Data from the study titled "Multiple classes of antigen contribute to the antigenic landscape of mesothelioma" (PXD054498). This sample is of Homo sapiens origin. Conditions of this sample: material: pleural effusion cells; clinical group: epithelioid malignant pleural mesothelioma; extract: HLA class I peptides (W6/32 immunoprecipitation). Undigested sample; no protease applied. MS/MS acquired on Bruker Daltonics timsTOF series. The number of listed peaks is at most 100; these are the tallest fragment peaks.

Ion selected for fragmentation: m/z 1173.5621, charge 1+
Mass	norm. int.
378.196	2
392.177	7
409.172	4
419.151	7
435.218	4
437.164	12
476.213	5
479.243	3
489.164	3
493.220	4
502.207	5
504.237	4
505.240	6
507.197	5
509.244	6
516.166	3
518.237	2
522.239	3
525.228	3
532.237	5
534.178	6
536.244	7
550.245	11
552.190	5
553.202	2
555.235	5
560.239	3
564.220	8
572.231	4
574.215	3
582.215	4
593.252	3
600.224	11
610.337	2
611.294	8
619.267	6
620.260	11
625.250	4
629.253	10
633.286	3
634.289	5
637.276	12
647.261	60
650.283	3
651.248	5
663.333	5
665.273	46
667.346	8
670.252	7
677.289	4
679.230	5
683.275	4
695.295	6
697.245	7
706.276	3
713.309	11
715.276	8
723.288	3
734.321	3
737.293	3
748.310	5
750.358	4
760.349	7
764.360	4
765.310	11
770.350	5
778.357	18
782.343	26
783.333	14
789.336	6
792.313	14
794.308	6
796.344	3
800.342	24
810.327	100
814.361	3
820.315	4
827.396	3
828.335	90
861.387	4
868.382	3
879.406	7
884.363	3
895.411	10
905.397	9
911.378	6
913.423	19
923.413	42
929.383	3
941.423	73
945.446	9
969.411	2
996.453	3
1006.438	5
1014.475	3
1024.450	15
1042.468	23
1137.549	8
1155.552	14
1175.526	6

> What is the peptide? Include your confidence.
DLYDGTYITL [99%]

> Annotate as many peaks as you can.
378.196 internal-TYI | 392.177 b3 | 435.218 internal-GTYI | 437.164 internal-YDGT | 479.243 internal-TYIT | 507.197 b4 | 564.220 b5 | 610.337 y5 | 637.276 a6 | 647.261 b6-H2O | 665.273 b6 | 667.346 y6 | 764.360 y7-H2O | 800.342 a7 | 810.327 b7-H2O | 828.335 b7 | 913.423 a8 | 923.413 b8-H2O | 941.423 b8 | 945.446 y8 | 1014.475 a9 | 1024.450 b9-H2O | 1042.468 b9 | 1155.552 parent-H2O